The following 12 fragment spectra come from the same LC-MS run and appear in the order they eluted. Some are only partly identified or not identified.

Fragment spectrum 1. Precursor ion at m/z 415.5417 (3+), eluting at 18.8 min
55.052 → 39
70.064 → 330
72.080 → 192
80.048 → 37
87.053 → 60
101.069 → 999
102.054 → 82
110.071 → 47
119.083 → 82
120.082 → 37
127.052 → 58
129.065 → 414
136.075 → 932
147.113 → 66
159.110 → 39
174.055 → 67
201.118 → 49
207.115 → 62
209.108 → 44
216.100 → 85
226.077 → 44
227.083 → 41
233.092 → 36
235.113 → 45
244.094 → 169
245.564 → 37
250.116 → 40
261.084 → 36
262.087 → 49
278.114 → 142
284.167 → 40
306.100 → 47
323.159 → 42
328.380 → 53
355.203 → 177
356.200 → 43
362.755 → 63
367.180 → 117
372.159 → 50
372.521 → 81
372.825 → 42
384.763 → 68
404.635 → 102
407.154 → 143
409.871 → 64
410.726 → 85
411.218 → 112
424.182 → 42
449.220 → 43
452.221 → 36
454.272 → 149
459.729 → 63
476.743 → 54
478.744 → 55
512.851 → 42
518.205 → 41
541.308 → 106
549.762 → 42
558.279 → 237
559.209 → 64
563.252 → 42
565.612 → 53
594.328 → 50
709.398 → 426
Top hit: GAYNEPASVAHK selected as M+1
Chance of being right: 99%
Alternatives: none
PTMs: none; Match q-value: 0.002; Source protein: proline dehydrogenase (yusM, I3R3V4); Residues: 162-173; Measured neutral mass: 1243.603 Da (M+1 peak); Order not fixed by the main ion series: G1-A2, N4-E5, P6-A7
Peak labels: 147.113: y1, 284.167: y2, 355.203: y3, 454.272: y4, 541.308: y5, 709.398: y7, 476.743: y9^2, 558.279: y10^2, 372.521: y10^3, 129.065: b2, 594.328: y6-18, 410.726: y8-18^2, 411.218: y8-17^2, 549.762: y10-17^2, 101.069: a2, 244.094: internal NE, 250.116: internal YN-28, 278.114: internal YN, 407.154: internal YNE, 70.064: imm(P), 72.080: imm(V), 102.054: imm(E), 110.071: imm(H), 136.075: imm(Y)

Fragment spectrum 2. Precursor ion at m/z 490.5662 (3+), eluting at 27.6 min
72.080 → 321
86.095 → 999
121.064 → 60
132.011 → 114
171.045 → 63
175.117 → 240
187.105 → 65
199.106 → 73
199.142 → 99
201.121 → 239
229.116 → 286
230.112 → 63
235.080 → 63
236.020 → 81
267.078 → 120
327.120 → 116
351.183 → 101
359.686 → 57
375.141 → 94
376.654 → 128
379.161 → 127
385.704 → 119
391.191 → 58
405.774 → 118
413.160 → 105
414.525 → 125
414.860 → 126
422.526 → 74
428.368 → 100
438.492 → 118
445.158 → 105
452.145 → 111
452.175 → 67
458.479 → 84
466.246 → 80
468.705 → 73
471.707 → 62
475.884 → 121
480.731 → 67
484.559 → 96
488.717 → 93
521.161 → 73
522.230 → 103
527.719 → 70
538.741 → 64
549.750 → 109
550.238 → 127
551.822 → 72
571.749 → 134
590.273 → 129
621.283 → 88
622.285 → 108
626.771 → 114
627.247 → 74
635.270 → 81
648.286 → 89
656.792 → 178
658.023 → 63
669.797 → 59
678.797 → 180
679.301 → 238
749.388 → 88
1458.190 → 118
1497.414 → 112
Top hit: IDVVATDHAPHTR plus a calcium ion in place of two protons (+37.947 Da), site not determined
Chance of being right: 90%
Alternatives: none
Source protein: Dihydroorotase (pyrC, I3R5S7); Residues: 292-304; Measured neutral mass: 1468.677 Da
Peak labels: 175.117: y1, 359.686: y6^2, 571.749: y10^2, 621.283: y11^2, 414.525: y11^3, 678.797: y12^2, 229.116: b2, 648.286: b12^2, 669.797: y12-18^2, 471.707: b9-18^2, 201.121: a2, 484.559: p-18^3, 72.080: imm(V), 86.095: imm(L/I), 414.860: y11^3 M+1, 679.301: y12^2 M+1

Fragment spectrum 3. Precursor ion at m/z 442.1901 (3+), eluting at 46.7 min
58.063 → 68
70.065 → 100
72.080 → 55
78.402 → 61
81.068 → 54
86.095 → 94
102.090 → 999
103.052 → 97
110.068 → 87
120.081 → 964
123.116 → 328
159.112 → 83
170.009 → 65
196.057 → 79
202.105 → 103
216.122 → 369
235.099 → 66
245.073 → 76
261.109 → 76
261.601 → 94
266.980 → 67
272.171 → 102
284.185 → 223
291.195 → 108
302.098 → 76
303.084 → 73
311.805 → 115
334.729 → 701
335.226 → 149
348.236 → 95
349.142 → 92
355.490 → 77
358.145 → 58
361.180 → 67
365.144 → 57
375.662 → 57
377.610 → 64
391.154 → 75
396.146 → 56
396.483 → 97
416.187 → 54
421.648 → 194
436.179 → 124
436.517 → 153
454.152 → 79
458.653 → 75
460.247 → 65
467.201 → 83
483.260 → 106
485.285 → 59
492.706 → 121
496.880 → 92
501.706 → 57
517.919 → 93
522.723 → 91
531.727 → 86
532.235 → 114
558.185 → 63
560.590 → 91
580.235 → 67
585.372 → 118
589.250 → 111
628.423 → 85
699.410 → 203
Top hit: unassigned
Measured neutral mass: 1323.548 Da

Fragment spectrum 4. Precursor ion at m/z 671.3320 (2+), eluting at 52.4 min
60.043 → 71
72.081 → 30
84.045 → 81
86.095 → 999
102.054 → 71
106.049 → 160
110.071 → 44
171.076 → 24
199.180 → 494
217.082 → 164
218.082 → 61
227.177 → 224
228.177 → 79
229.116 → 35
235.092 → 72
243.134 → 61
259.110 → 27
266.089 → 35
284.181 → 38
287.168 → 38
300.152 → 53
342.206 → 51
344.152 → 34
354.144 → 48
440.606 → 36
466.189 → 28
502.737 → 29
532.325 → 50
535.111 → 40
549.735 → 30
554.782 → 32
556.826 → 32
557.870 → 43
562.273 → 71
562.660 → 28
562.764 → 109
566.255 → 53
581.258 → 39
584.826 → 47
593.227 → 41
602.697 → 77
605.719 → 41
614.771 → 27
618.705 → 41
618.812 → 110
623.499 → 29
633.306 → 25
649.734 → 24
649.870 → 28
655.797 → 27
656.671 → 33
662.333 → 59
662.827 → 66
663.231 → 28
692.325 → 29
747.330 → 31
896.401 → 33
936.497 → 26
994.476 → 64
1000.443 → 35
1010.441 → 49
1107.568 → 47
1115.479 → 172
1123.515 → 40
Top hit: LLDESIHGELES
Chance of being right: 45%
Alternatives: none
Measured neutral mass: 1340.649 Da
Peak labels: 106.049: y1, 235.092: y2, 1000.443: y9, 1115.479: y10, 227.177: b2, 342.206: b3, 994.476: b9, 1107.568: b10, 618.812: b11^2, 217.082: y2-18, 199.180: a2, 662.333: p-18^2, 662.827: p-17^2, 229.116: internal LD, 243.134: internal EL, 84.045: imm(E-18), 86.095: imm(L/I), 102.054: imm(E), 110.071: imm(H)

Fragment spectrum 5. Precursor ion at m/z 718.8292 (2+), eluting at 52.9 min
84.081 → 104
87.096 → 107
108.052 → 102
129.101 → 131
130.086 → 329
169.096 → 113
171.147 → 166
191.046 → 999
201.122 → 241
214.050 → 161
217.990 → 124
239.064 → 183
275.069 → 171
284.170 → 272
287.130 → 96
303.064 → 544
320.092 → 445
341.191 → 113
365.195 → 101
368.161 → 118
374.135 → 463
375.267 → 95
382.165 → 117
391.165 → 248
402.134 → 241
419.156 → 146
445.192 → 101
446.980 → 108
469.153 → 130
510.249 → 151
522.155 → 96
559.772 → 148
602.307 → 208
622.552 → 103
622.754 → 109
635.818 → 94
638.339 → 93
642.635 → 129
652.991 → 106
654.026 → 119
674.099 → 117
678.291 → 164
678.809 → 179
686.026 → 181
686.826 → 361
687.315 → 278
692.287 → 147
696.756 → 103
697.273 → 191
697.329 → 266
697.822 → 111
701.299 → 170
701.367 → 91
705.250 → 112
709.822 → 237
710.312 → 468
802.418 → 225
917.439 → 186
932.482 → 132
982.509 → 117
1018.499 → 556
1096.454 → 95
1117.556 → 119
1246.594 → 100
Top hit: (+43.01)-M(+15.99)EVTDSLNFGHK
Chance of being right: 90%
Alternatives: none
PTMs: carbamylation on the N-terminus and oxidation on M1; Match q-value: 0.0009; Source protein: Acetyl transferase (hat-1, I3R862); Residues: 1-12; Measured neutral mass: 1435.644 Da; Order not fixed by the main ion series: S6-L7, N8-F9, H11-K12
Peak labels: 284.170: y2, 341.191: y3, 602.307: y5, 802.418: y7, 917.439: y8, 1018.499: y9, 1117.556: y10, 1246.594: y11, 191.046: b1, 320.092: b2, 419.156: b3, 1096.454: b9, 129.101: y1-18, 130.086: y1-17, 391.165: a3, 686.826: p-64^2, 709.822: p-18^2, 710.312: p-17^2, 445.192: internal EVTD, 84.081: imm(K-17)

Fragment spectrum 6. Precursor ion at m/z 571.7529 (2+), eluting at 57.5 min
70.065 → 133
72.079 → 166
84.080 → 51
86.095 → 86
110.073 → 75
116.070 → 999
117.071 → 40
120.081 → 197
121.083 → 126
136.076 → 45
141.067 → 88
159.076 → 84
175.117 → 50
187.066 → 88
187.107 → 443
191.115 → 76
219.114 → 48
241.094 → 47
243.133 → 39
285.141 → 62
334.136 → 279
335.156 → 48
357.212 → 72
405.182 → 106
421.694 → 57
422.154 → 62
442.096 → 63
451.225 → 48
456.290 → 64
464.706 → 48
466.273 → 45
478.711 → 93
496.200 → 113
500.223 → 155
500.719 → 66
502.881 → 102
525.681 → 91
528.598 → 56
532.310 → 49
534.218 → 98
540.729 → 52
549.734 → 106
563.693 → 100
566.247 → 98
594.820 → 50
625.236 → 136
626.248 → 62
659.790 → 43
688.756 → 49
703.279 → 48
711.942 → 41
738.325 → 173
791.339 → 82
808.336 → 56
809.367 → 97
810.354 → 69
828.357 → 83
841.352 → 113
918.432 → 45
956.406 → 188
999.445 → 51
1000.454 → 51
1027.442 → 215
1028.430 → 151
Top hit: ADFAIETGEAP, carrying a sodium ion in place of a proton (+21.982 Da) at an undetermined site
Chance of being right: 90%
Alternatives: none
Source protein: (2Fe-2S)-binding protein (fdx, I3R5R2); Residues: 184-194; Measured neutral mass: 1141.491 Da
Peak labels: 116.070: y1, 187.107: y2, 496.200: y5, 625.236: y6, 738.325: y7, 809.367: y8, 334.136: b3, 405.182: b4, 956.406: b9, 1027.442: b10, 791.339: y8-18, 159.076: a2, 219.114: internal FA, 243.133: internal IE, 70.065: imm(P), 86.095: imm(L/I), 120.081: imm(F)

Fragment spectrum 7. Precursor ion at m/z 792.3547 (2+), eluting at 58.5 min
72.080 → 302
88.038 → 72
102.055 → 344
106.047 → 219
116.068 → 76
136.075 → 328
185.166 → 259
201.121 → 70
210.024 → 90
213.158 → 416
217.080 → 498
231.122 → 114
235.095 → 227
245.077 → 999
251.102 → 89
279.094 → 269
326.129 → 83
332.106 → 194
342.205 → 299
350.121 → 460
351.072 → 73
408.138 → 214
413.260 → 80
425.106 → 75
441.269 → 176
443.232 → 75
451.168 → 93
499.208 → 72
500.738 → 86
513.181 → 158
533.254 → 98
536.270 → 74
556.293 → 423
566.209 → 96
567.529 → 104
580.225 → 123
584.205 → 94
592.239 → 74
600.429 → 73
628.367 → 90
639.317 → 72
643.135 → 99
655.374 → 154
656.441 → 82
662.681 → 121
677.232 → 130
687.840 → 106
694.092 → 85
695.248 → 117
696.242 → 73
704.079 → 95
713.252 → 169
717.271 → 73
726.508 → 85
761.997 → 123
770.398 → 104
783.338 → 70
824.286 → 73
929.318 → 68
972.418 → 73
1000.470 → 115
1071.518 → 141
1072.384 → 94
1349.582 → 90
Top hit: LVEVDVDTEAYDES
Chance of being right: 99%
Alternatives: none
PTMs: none; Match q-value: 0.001; Measured neutral mass: 1582.695 Da; Order not fixed by the main ion series: L1-V2, E13-S14
Peak labels: 235.095: y2, 350.121: y3, 513.181: y4, 713.252: y6, 213.158: b2, 342.205: b3, 441.269: b4, 556.293: b5, 655.374: b6, 770.398: b7, 1000.470: b9, 1071.518: b10, 88.038: y1-18, 217.080: y2-18, 332.106: y3-18, 566.209: y5-18, 695.248: y6-18, 185.166: a2, 783.338: p-18^2, 245.077: internal DE, 408.138: internal YDE, 72.080: imm(V), 102.055: imm(E), 136.075: imm(Y)

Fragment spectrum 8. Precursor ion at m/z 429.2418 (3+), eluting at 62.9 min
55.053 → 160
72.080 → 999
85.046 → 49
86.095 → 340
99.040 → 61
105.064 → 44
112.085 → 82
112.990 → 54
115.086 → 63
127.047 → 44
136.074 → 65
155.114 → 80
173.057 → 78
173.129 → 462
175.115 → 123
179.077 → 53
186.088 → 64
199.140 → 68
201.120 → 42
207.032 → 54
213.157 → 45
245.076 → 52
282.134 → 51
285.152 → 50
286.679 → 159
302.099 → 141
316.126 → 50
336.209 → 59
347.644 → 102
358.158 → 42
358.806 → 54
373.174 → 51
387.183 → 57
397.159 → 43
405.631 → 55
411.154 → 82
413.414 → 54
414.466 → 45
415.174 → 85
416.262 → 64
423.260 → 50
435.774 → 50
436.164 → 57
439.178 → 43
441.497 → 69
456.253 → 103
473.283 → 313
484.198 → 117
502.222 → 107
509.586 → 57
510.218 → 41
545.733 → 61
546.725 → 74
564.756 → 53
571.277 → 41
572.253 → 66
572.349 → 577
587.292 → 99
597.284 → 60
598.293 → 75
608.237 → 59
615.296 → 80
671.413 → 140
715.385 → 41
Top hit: SIGDEIVVGQIR
Chance of being right: 99%
Alternatives: none
PTMs: none; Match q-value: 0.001; Source protein: Mechanosensitive ion channel (mscS, I3R5E9); Residues: 236-247; Measured neutral mass: 1284.704 Da; Order not fixed by the main ion series: S1-I2, G3-D4, Q10-R12
Peak labels: 416.262: y3, 473.283: y4, 572.349: y5, 286.679: y5^2, 671.413: y6, 336.209: y6^2, 201.120: b2, 373.174: b4, 502.222: b5, 615.296: b6, 456.253: y4-17, 484.198: b5-18, 597.284: b6-18, 173.129: a2, 173.057: internal GD, 186.088: internal GQ, 213.157: internal IV, 245.076: internal DE, 302.099: internal GDE, 358.158: internal DEI, 72.080: imm(V), 86.095: imm(L/I)

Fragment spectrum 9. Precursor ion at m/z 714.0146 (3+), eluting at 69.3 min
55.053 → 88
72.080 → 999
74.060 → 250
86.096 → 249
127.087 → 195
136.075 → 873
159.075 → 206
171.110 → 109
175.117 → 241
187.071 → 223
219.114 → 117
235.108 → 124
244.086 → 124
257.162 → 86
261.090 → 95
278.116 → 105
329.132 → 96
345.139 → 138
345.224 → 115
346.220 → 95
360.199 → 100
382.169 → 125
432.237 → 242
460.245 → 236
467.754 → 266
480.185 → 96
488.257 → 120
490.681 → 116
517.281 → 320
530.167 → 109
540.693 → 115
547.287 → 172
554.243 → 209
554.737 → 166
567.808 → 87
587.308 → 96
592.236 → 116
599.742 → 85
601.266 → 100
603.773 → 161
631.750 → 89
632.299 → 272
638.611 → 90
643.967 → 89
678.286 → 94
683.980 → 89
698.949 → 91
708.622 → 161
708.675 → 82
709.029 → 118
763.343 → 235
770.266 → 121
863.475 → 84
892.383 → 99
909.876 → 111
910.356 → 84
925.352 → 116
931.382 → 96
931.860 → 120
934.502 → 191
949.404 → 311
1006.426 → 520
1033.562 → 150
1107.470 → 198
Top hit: LGSSK(+43.01)ALYAVTGGEMDGDAVR
Chance of being right: 50%
Alternatives: (+43.01)-LGSSKALYAVTGGEMDGDAVR 25%
Measured neutral mass: 2139.022 Da
Peak labels (best match): 175.117: y1, 345.224: y3, 460.245: y4, 517.281: y5, 632.299: y6, 763.343: y7, 382.169: y7^2, 892.383: y8, 949.404: y9, 1006.426: y10, 1107.470: y11, 554.243: y11^2, 603.773: y12^2, 171.110: b2, 587.308: b6, 863.475: b8, 432.237: b8^2, 934.502: b9, 467.754: b9^2, 1033.562: b10, 567.808: b11^2, 257.162: y2-17, 931.382: y9-18, 159.075: internal TG, 187.071: internal GE, 235.108: internal YA, 261.090: internal EM, 345.139: internal TGGE, 72.080: imm(V), 74.060: imm(T), 86.096: imm(L/I), 136.075: imm(Y)

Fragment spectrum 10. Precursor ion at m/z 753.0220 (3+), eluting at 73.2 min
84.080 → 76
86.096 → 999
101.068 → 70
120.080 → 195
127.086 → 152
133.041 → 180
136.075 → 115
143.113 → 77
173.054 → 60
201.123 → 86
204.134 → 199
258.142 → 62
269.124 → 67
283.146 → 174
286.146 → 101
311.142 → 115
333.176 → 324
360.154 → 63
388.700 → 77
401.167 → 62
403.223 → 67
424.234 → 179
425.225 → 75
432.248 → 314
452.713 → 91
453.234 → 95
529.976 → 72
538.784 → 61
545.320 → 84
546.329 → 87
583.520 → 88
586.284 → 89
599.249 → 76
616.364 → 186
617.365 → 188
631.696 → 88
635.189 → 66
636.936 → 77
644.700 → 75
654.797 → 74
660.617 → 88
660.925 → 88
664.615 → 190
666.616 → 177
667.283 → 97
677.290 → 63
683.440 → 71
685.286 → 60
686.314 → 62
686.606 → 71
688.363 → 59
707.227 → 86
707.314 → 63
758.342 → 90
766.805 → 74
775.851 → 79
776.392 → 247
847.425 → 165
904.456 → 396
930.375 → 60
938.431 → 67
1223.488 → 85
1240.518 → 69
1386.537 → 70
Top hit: FYIEDK(+43.01)NDDGLGAC(+57.02)AIVEGK
Chance of being right: 85%
Alternatives: none
PTMs: carbamylation on K6 and carbamidomethylation on C14; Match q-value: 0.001; Source protein: High potential iron-sulfur proteins family profile domain-containing protein (HFX_6278, I3RAZ0); Residues: 93-112; Measured neutral mass: 2256.044 Da; Order not fixed by the main ion series: F1-Y2, I3-G10, G19-K20
Peak labels: 204.134: y2, 333.176: y3, 432.248: y4, 545.320: y5, 616.364: y6, 776.392: y7, 388.700: y7^2, 847.425: y8, 904.456: y9, 311.142: b2, 1240.518: b10, 677.290: b11^2, 586.284: y12-18^2, 1223.488: b10-17, 283.146: a2, 173.054: internal DG, 401.167: internal DDGL, 84.080: imm(K-17), 86.096: imm(L/I), 120.080: imm(F), 133.041: imm(C(cam)), 136.075: imm(Y)

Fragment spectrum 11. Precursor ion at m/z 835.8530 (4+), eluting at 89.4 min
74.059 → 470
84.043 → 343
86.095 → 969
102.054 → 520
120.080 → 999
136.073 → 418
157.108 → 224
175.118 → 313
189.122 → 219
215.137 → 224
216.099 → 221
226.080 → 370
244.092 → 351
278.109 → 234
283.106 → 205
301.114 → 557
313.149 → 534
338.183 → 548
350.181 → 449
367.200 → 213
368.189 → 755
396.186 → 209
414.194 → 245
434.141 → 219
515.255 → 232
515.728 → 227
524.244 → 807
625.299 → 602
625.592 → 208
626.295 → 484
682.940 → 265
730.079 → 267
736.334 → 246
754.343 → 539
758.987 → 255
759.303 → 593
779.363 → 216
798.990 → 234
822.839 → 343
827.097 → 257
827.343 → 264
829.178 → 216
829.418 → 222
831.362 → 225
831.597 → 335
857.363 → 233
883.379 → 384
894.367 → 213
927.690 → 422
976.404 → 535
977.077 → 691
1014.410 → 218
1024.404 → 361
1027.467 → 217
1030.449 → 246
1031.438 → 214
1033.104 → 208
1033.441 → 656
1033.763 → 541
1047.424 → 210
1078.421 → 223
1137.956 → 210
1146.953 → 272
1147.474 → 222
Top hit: ENGLFESEITSTEGHTFEYTFEETGEYR with a potassium ion in place of a proton (+37.956 Da); the site is not settled
Chance of being right: 40%
Alternatives: none
Measured neutral mass: 3339.383 Da
Peak labels: 175.118: y1, 338.183: y2, 524.244: y4, 625.299: y5, 313.149: y5^2, 754.343: y6, 883.379: y7, 1030.449: y8, 515.728: y8^2, 976.404: y24^3, 1033.104: y26^3, 244.092: b2, 301.114: b3, 414.194: b4, 157.108: y1-18, 736.334: y6-18, 226.080: b2-18, 283.106: b3-18, 396.186: b4-18, 1147.474: b20-17^2, 102.054: a1, 216.099: a2, 831.597: p-17^4, 215.137: internal IT, 74.059: imm(T), 86.095: imm(L/I), 120.080: imm(F), 136.073: imm(Y), 1033.441: y26^3 M+1

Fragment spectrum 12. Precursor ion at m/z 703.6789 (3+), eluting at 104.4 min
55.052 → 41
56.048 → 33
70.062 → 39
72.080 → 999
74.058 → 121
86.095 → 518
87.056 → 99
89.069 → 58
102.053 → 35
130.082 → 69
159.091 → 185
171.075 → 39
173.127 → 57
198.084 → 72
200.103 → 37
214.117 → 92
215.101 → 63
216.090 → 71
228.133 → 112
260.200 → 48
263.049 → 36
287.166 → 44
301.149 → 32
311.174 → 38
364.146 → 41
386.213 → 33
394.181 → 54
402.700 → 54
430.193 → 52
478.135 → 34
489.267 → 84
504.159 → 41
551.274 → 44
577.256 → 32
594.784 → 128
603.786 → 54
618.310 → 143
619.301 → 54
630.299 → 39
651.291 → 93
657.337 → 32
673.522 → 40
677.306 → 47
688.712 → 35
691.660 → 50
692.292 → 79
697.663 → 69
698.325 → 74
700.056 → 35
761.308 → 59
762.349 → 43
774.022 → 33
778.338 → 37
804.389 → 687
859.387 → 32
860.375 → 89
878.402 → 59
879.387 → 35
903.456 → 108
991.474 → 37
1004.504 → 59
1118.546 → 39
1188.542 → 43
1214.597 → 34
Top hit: VN(+0.98)NTFDSVLNTVWEDNLK
Chance of being right: 65%
Alternatives: VNN(+0.98)TFDSVLNTVWEDNLK 30%
Source protein: A-type ATP synthase subunit E (atpE, I3R1C8); Residues: 167-184; Measured neutral mass: 2108.015 Da
Peak labels (best match): 260.200: y2, 489.267: y4, 618.310: y5, 804.389: y6, 402.700: y6^2, 903.456: y7, 1004.504: y8, 1118.546: y9, 215.101: b2, 430.193: b4, 577.256: b5, 692.292: b6, 878.402: b8, 991.474: b9, 394.181: y6-17^2, 1214.597: y10-17, 657.337: y11-17^2, 761.308: b7-18, 860.375: b8-18, 1188.542: b11-18, 301.149: a3, 697.663: p-18^3, 228.133: internal LN, 72.080: imm(V), 86.095: imm(L/I), 87.056: imm(N), 159.091: imm(W)

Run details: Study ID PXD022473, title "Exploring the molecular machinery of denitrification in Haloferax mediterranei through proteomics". Material from Haloferax mediterranei ATCC 33500 was analysed. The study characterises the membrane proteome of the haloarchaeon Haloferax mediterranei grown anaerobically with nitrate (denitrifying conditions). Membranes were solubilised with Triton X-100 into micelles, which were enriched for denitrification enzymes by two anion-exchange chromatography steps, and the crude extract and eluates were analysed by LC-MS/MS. Membrane pellet solubilised with Triton X-100, enriched by DEAE-Sepharose then Q-Sepharose; TCA precipitation, reduction, alkylation, trypsin in-solution digestion, C18 desalting; Agilent 1290 LC with AdvanceBio peptide mapping column, 6550 QTOF, positive ESI, Auto MS/MS top 20. Experimental condition: strain: R-4 (ATCC 33500); material: membrane fraction (detergent micelles); genotype: wild type; treatment: anaerobic with 50 mM nitrate (denitrifying); time: 6 days anaerobic incubation; medium: 20% salt water with 0.5% yeast extract; extract: Triton X-100 solubilised membrane proteins; method: reversed-phase peptide LC, positive ESI QTOF, Auto MS/MS. Digest: trypsin. The peptide ions were fragmented by CID.